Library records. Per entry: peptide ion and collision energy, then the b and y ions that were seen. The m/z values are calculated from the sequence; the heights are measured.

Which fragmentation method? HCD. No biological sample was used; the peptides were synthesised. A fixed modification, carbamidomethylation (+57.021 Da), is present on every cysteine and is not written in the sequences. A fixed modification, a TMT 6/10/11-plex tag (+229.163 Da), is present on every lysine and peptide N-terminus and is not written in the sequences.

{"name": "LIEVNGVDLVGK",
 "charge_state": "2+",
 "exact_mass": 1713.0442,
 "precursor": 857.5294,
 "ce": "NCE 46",
 "peakList": [[343.2543, 999, "b1"], [376.2757, 150, "y1"], [433.2972, 420, "y2"], [456.3383, 460, "b2"], [532.3656, 160, "y3"], [585.3809, 739, "b3"], [645.4497, 150, "y4"], [684.4493, 150, "b4"], [760.4766, 70, "y5"], [798.4922, 120, "b5"], [855.5137, 100, "b6"], [859.5450, 10, "y6"], [916.5665, 30, "y7"], [954.5822, 30, "b7"], [1030.6094, 20, "y8"], [1069.6091, 120, "b8"], [1182.6931, 10, "b9"]]}

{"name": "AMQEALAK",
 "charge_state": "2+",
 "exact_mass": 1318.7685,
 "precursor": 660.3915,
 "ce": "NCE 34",
 "peakList": [[301.2073, 919, "b1"], [376.2757, 999, "y1"], [432.2478, 509, "b2"], [447.3128, 699, "y2"], [560.3064, 410, "b3"], [560.3969, 490, "y3"], [631.4340, 739, "y4"], [689.3490, 769, "b4"], [760.3861, 500, "b5"], [873.4702, 559, "b6"], [888.5352, 390, "y6"], [944.5073, 539, "b7"], [1019.5757, 659, "y7"]]}

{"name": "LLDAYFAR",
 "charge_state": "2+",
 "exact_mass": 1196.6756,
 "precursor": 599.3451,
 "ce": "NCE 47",
 "peakList": [[175.1190, 919, "y1"], [246.1561, 110, "y2"], [343.2543, 410, "b1"], [393.2245, 80, "y3"], [456.3383, 140, "b2"], [556.2878, 50, "y4"], [571.3653, 999, "b3"], [627.3250, 480, "y5"], [642.4024, 500, "b4"], [742.3519, 40, "y6"], [805.4657, 130, "b5"], [855.4359, 30, "y7"]]}

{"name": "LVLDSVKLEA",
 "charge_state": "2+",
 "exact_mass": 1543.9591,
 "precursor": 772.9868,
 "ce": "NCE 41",
 "peakList": [[343.2543, 999, "b1"], [442.3227, 639, "b2"], [555.4067, 190, "b3"], [607.3997, 270, "b7++"], [663.9417, 80, "b8++"], [670.4337, 689, "b4"], [689.4395, 270, "y4"], [728.4630, 120, "b9++"], [757.4657, 350, "b5"], [788.5079, 60, "y5"], [856.5341, 170, "b6"], [875.5400, 250, "y6"], [990.5669, 90, "y7"], [1103.6510, 100, "y8"], [1202.7194, 60, "y9"]]}

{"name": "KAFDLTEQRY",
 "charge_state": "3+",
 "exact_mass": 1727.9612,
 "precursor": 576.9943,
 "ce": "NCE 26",
 "peakList": [[182.0812, 40, "y1"], [294.2177, 60, "b1++"], [329.7362, 80, "b2++"], [338.1823, 10, "y2"], [403.2704, 110, "b3++"], [460.7839, 999, "b4++"], [466.2408, 500, "y3"], [517.3259, 170, "b5++"], [567.8498, 160, "b6++"], [595.2834, 30, "y4"], [632.3711, 859, "b7++"], [809.4152, 260, "y6"], [924.4421, 50, "y7"], [1071.5105, 20, "y8"], [1142.5476, 30, "y9"]]}

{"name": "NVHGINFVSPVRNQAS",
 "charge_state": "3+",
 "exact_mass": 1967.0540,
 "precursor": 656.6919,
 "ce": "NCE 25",
 "peakList": [[177.0870, 20, "y2"], [290.6739, 50, "b3++"], [319.1846, 240, "b4++"], [375.7266, 250, "b5++"], [386.2090, 80, "y7++"], [429.7250, 40, "y8++"], [432.7481, 500, "b6++"], [443.2816, 40, "b2"], [506.2823, 999, "b7++"], [555.8165, 609, "b8++"], [575.2896, 30, "y5"], [580.3405, 110, "b3"], [599.3325, 320, "b9++"], [637.3619, 40, "b4"], [647.8589, 50, "b10++"], [750.4460, 60, "b5"], [771.4108, 400, "y7"], [858.4428, 649, "y8"], [864.4889, 40, "b6"], [896.4944, 30, "b14++"], [957.5112, 180, "y9"], [1104.5796, 90, "y10"], [1110.6257, 20, "b8"], [1218.6226, 80, "y11"]]}

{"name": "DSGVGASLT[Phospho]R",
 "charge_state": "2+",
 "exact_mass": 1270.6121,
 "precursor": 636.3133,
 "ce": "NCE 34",
 "peakList": [[175.1190, 999, "y1"], [345.1971, 849, "b1"], [432.2292, 220, "b2"], [489.2506, 200, "b3"], [588.3190, 769, "b4"], [645.3405, 400, "b5"], [716.3776, 669, "b6"], [803.4097, 599, "b7"], [916.4937, 260, "b8"], [927.4296, 90, "y9"]]}

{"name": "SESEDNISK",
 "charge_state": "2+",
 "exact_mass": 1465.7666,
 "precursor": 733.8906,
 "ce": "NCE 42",
 "peakList": [[317.2022, 420, "b1"], [376.2757, 819, "y1"], [446.2448, 460, "b2"], [463.3078, 649, "y2"], [533.2769, 190, "b3"], [576.3918, 180, "y3"], [662.3195, 180, "b4"], [690.4348, 420, "y4"], [777.3464, 999, "b5"], [805.4617, 150, "y5"], [891.3893, 709, "b6"], [1004.4734, 210, "b7"], [1021.5363, 120, "y7"], [1091.5054, 130, "b8"]]}